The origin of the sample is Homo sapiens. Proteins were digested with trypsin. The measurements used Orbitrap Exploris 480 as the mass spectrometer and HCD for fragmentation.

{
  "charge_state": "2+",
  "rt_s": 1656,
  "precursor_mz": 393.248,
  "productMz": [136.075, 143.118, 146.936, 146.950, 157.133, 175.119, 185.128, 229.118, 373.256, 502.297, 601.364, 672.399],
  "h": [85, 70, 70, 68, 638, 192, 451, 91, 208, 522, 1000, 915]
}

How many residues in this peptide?
7 residues in total.

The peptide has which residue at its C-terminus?
Arginine, symbol R.

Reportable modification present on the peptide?
Nope.

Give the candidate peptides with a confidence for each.
IAVEVVR
Confidence in the match: 0.99

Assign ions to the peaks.
175.119 y1, 373.256 y3, 502.297 y4, 601.364 y5, 672.399 y6, 185.128 b2, 157.133 a2, 229.118 VE internal

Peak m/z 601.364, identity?
The m/z 601.364 peak is y5, meaning the last 5 residues (VEVVR), charge 1+.